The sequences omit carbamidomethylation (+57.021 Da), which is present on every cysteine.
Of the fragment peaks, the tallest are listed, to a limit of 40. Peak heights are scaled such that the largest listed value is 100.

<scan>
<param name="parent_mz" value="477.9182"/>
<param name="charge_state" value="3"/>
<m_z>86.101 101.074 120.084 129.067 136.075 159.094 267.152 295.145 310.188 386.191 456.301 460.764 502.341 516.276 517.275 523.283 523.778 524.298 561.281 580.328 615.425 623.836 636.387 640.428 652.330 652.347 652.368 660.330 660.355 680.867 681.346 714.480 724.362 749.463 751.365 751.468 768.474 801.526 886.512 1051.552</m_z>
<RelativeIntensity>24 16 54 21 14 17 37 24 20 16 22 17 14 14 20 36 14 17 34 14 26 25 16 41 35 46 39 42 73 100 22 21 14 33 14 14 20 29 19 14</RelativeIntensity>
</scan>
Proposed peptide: AGGSLCHILAAAYK
Confidence: 0.99
Matched intensity: 34%; Backbone bonds with an ion: 10 of 13; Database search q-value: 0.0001; From protein: SWI/SNF complex subunit SMARCC2 (SMARCC2, Q8TAQ2); Organism: Homo sapiens; Neutral mass: 1430.733 Da; Residues whose order the peaks leave open: A12-K14
Labelled peaks:
129.07: b2
136.08: imm Y
517.28: b11-H2O++
523.28: y5
523.78: y9++
580.33: y10++
623.84: y11++
636.39: y6
652.35: y12++
680.87: y13++
749.46: y7
886.51: y8
1051.55: b11

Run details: Sample origin: Homo sapiens. The peptides result from digestion with trypsin. Measurements were performed with TripleTOF 5600 as the instrument.